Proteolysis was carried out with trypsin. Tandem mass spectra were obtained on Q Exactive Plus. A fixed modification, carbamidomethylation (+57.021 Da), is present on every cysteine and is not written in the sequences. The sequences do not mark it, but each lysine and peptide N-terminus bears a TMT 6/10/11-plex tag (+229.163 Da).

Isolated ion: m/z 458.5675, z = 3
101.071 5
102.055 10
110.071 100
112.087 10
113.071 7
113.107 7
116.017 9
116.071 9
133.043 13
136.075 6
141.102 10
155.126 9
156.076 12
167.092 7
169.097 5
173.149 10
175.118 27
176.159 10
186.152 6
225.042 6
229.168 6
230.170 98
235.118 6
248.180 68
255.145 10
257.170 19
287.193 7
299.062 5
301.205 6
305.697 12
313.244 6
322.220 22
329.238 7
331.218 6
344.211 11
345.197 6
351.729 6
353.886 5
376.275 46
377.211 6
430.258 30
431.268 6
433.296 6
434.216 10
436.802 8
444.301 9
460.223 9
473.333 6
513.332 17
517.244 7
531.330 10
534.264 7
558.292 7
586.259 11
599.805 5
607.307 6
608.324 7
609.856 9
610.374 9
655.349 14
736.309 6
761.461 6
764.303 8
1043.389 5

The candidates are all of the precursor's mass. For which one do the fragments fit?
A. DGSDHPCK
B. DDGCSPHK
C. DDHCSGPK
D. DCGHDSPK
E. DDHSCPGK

(B)
b and y ion matches: 2 for A, 8 for B, 4 for C, 3 for D and 4 for E.

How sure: 0.99
Ions assigned: imm(H) 110.07, imm(C(cam)) 133.04, cleaved tag 230.17, y2^2+ 257.17, y3^2+ 305.70, b1 345.20, y1 376.28, b2 460.22, y2 513.33, b3 517.24, a5 736.31, b5 764.30